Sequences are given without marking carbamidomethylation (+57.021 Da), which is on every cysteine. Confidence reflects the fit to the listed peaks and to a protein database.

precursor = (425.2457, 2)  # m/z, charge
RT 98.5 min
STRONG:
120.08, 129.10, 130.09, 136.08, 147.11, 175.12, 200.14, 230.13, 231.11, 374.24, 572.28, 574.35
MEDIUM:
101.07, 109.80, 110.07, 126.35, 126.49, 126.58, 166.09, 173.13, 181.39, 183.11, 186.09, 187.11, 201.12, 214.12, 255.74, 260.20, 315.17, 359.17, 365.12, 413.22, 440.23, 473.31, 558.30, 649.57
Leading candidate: QFTVNLK, 99%
Chemical formula: C39H64N10O11; Theoretical neutral mass: 848.4756 Da; Bond coverage: 5 of 6; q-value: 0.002; Protein: Azurin (BB3856, P0A321); Taxon: Bordetella bronchiseptica; Neutral mass: 848.477 Da; Order not fixed by the main ion series: Q1-F2
Ion assignments:
m/z 101.07: a1
m/z 120.08: immonium F
m/z 129.10: y1-H2O
m/z 130.09: y1-NH3
m/z 147.11: y1
m/z 173.13: int TV-CO
m/z 183.11: int TV-H2O
m/z 201.12: int TV
m/z 214.12: int VN
m/z 260.20: y2
m/z 315.17: int TVN
m/z 359.17: b3-H2O
m/z 374.24: y3
m/z 473.31: y4
m/z 572.28: b5-H2O
m/z 574.35: y5

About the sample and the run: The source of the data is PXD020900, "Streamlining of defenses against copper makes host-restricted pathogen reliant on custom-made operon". Source species: Bordetella bronchiseptica. The proteins were cleaved with trypsin. Measured on Q Exactive.